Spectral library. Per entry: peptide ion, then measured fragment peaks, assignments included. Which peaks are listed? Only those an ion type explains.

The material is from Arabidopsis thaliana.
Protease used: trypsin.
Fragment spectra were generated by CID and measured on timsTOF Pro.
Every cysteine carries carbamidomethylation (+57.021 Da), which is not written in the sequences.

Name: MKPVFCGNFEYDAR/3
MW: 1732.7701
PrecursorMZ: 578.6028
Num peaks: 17
243.122 14 b2-NH3
246.160 72 y2
361.188 15 y3
456.269 16 b4
479.173 16 int FCGN
524.257 46 y4
557.719 12 y9-NH3++
561.255 13 int PVFCG
586.321 11 b5-NH3
653.292 100 y5
729.328 13 y12-NH3++
737.829 18 y12++
800.364 63 y6
934.427 17 b8
971.412 22 y8
1131.461 25 y9
1278.549 15 y10
Probability correct: 90%

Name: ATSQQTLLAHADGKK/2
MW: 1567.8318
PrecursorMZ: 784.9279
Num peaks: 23
242.117 2 b3-H2O
332.233 1 y3
370.170 2 b4-H2O
447.266 2 y4
516.253 1 b5
518.297 7 y5
553.281 1 b11-NH3++
646.369 2 y12-H2O++
655.373 6 y12++
709.360 1 y7-NH3
726.394 3 y7
740.896 1 y14-NH3++
776.418 2 precursor-NH3++
822.463 3 y8-NH3
825.457 2 b8-H2O
839.479 6 y8
843.474 1 b8
914.502 1 b9
952.573 7 y9
1035.614 1 y10-H2O
1237.633 2 b12
1396.778 5 y13
1568.860 100 precursor
Probability correct: 99%